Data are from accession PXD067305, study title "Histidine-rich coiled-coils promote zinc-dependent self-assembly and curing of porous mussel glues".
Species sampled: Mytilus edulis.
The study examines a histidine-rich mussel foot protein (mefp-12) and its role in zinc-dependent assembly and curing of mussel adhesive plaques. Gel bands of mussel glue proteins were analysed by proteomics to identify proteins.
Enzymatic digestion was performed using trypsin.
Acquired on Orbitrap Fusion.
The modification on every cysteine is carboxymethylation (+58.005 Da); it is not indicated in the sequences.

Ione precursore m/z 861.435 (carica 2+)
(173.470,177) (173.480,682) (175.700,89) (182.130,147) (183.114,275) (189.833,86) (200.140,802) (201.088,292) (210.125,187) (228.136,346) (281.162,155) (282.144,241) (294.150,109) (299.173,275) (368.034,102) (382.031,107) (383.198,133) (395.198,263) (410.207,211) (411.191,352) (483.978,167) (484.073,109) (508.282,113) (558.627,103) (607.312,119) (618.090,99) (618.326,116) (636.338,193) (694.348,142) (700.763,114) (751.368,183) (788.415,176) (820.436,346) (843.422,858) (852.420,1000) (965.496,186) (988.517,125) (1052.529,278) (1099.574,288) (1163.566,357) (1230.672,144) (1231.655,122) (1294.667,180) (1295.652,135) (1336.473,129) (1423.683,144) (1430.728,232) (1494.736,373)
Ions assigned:
| m/z | ion |
|---|---|
| 294.150 | y2 |
| 395.198 | y3 |
| 508.282 | y4 |
| 636.338 | y5 |
| 751.368 | y6 |
| 852.420 | y7 |
| 965.496 | y8 |
| 1052.529 | y9 |
| 1294.667 | y11 |
| 1423.683 | y12 |
| 1494.736 | y13 |
| 228.136 | b2 |
| 299.173 | b3 |
| 618.326 | y5-H2O |
| 1163.566 | y10-H2O |
| 788.415 | y14-H2O(2+) |
| 210.125 | b2-H2O |
| 281.162 | b3-H2O |
| 282.144 | b3-NH3 |
| 410.207 | b4-H2O |
| 411.191 | b4-NH3 |
| 200.140 | a2 |
| 201.088 | int(AE) |
Candidate: QVAELT[+27.9949]SITDQLTM[+15.9949]K, 0.85
Modifications: formylation on T6 and oxidation on M14 | Chemical formula: C72H124N18O28S | From protein: Paramyosin (MEDL_24660, A0A8S3RM96) | Protein positions: 787-801 | Order not fixed by the main ion series: Q1-V2, L5-T6, M14-K15